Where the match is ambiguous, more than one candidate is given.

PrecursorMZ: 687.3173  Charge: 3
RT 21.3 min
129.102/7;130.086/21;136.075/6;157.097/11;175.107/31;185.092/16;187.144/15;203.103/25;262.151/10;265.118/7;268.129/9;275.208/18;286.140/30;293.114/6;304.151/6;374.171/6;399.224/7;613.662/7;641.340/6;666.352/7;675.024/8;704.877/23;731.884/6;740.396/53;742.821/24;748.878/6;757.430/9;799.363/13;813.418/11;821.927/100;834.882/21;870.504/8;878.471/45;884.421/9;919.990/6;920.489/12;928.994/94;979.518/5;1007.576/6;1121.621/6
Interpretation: EYVALGDNSTRENSFDSR (90%)
Modifications: none
Elemental formula: C85H130N26O34
Monoisotopic mass: 2058.9243 Da
Explained intensity: 14%
Cleavages seen: 5 of 17
From protein: Signal peptidase I (Amuc_1465, B2UL14)
Residues: 385-402
Organism: Akkermansia muciniphila
Precursor neutral mass: 2058.930 Da
Identified fragments:
immonium Y 136.08
y2+ 262.15
a2+ 265.12
b2+ 293.11
b3-H2O+ 374.17
y13++ 742.82
y14++ 799.36
y15++ 834.88
y16++ 884.42

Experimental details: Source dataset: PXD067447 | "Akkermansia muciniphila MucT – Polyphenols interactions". Sample species: Akkermansia muciniphila ATCC BAA-835. The sample: strain: MucT (ATCC BAA-835); material: cells; medium: basal medium; treatment: vehicle control; time: 12 h. The digestion used trypsin. Run on Orbitrap Exploris 480, fragmented with HCD.